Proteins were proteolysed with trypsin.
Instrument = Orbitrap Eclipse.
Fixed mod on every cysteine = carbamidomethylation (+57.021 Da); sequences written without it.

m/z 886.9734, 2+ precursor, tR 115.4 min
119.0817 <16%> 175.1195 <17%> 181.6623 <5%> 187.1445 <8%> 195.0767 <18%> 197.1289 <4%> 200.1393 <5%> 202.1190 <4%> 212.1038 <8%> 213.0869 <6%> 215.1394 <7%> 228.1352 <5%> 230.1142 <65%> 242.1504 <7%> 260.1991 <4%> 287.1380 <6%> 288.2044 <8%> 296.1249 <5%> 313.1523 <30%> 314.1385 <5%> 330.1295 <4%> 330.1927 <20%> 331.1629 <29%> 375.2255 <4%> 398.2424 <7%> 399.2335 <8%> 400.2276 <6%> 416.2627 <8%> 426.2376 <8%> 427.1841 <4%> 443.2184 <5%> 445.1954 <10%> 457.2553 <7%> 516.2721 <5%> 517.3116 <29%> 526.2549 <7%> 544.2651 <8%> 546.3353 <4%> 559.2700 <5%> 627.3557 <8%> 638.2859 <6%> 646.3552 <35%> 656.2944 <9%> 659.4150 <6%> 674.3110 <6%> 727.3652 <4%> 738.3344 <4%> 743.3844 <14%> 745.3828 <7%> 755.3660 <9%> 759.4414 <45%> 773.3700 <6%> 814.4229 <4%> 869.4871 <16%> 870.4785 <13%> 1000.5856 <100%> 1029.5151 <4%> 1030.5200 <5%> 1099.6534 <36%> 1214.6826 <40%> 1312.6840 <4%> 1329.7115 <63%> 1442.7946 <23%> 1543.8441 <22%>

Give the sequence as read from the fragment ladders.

Precursor (2+) at m/z 886.9734: neutral mass 1771.932 Da.

Starting from water plus a proton (19.018), the y series reads from the C-terminus:
y1 175.1195: +156.1017 = R
y2 288.2044: +113.0849 = L/I
y3 416.2627: +128.0583 = Q
y4 517.3116: +101.0489 = T
y5 646.3552: +129.0436 = E
y6 759.4414: +113.0862 = L/I
y8 1000.5856: +241.1442 = perhaps L/I + Q (order unknown)
y9 1099.6534: +99.0678 = V
y10 1214.6826: +115.0292 = D
y11 1329.7115: +115.0289 = D
y12 1442.7946: +113.0831 = L/I
y13 1543.8441: +101.0495 = T
The gap from the last y ion to the whole peptide (MH+) is 229.10, which corresponds to perhaps Q + T (order unknown)

Reading from the N-terminal end, the b series starts at a proton (1.007):
b2 230.1142: +229.1069 = perhaps Q + T (order unknown)
b3 331.1629: +101.0487 = T
b5 559.2700: +228.1071 = perhaps D + L/I, or E + V, or M + P (order unknown)
b6 674.3110: +115.0410 = D
b7 773.3700: +99.0590 = V

These singly charged ions give only part of the sequence: <229.1069>TLDDV<241.1442>LETQLR. Mass does not tell L from I, so L stands for either.

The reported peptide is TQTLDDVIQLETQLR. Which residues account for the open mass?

229.1069 Da is TQ, whose residues add up to 229.106.
241.1442 Da is IQ, whose residues add up to 241.143.
Its calculated mass is 1771.932 Da, and the precursor gives 1771.932.

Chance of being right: 99%
Peak assignments:
- 175.1195: y1
- 187.1445: int TL-CO
- 197.1289: int TL-H2O
- 202.1190: a2
- 212.1038: b2-H2O
- 213.0869: b2-NH3
- 215.1394: int TL
- 230.1142: b2
- 242.1504: int IQ
- 288.2044: y2
- 313.1523: b3-H2O
- 314.1385: b3-NH3
- 330.1295: int DDV
- 331.1629: b3
- 399.2335: y3-NH3
- 416.2627: y3
- 426.2376: b4-H2O
- 443.2184: int LDDV
- 445.1954: int TLDD
- 517.3116: y4
- 559.2700: b5
- 646.3552: y5
- 656.2944: b6-H2O
- 674.3110: b6
- 755.3660: b7-H2O
- 759.4414: y6
- 773.3700: b7
- 869.4871: y7-H2O
- 870.4785: y7-NH3
- 1000.5856: y8
- 1099.6534: y9
- 1214.6826: y10
- 1312.6840: y11-NH3
- 1329.7115: y11
- 1442.7946: y12
- 1543.8441: y13